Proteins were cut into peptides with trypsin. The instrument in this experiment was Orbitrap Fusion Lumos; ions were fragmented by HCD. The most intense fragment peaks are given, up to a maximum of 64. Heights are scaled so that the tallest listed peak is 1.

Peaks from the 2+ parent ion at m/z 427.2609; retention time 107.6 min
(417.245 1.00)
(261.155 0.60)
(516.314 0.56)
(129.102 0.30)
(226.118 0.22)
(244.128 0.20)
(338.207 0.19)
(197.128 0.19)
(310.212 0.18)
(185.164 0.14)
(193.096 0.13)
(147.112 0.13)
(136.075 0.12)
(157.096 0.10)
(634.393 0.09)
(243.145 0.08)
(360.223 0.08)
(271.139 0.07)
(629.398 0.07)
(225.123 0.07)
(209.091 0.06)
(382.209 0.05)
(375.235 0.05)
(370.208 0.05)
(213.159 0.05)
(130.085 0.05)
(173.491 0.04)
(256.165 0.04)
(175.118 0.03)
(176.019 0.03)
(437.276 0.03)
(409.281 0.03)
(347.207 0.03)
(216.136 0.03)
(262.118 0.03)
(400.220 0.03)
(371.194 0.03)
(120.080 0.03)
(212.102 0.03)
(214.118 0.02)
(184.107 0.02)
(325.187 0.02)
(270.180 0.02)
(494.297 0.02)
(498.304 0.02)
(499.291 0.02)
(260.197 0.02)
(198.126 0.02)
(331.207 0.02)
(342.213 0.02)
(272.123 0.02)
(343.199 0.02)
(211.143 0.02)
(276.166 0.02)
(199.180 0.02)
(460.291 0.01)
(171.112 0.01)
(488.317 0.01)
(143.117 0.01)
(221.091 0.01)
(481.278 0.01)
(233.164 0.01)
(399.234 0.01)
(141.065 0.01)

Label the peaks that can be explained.
147.11: y1; 261.16: y2; 360.22: y3; 417.25: y4; 516.31: y5; 629.40: y6; 225.12: b2; 338.21: b3; 437.28: b4; 494.30: b5; 129.10: y1-H2O; 130.09: y1-NH3; 243.15: y2-H2O; 244.13: y2-NH3; 342.21: y3-H2O; 343.20: y3-NH3; 399.23: y4-H2O; 400.22: y4-NH3; 499.29: y5-NH3; 197.13: a2; 310.21: a3; 409.28: a4; 157.10: VG internal; 185.16: IV-CO internal; 213.16: IV internal; 214.12: VN internal; 256.17: VGV internal; 270.18: IVG internal; 271.14: GVN internal; 370.21: VGVN internal

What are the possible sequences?
[Gln->pyro-Glu]-QLIVGVNK [98%]

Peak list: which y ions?
y1, y2, y3, y4, y5 and y6.

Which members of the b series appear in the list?
b2, b3, b4 and b5.

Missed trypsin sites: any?
None were missed.